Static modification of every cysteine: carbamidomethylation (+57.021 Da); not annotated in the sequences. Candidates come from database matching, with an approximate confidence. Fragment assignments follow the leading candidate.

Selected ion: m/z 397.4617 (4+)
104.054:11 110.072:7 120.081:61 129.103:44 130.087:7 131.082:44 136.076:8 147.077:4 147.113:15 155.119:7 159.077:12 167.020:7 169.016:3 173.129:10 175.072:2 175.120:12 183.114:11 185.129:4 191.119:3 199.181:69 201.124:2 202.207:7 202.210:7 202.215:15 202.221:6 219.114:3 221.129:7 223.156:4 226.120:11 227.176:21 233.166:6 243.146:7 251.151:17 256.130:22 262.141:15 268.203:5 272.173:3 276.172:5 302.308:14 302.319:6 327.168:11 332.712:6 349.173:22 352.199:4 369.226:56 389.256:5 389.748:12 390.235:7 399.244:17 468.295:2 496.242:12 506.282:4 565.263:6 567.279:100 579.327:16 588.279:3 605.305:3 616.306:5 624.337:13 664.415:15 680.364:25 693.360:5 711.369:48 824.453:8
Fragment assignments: 147.113 = y1+ +K, 262.141 = y2+ +D, 390.235 = y3+ +K, 624.337 = y5+ +SF, 711.369 = y6+ +S, 824.453 = y7+ +I, 159.077 = b2+ +SA, 616.306 = b6+, 129.103 = y1-H2O+, 130.087 = y1-NH3+, 693.360 = y6-H2O+, 131.082 = a2+, 120.081 = imm F
Assignment: SANKNTFISSFKDK [0.99]
Modifications: none
Formula: C70H111N19O23
Calculated monoisotopic mass: 1585.8100 Da
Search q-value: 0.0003
Observed mass: 1585.818 Da
Stretches of unproven order: S1-A2, N3-T6, S10-F11

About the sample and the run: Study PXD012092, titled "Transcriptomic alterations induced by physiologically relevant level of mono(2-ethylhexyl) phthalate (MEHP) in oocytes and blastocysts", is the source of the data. Sample species: Bos taurus. The study tests whether a physiologically relevant residual level of MEHP (20 nM) during in vitro maturation of bovine oocytes alters the oocytes and the blastocysts derived from them. The oocytes were matured with or without MEHP for 22 h, and a feasibility proteomic comparison was made on pools of 200 mature oocytes per group (control and MEHP). Protease for the digest: trypsin. Instrument: Q Exactive.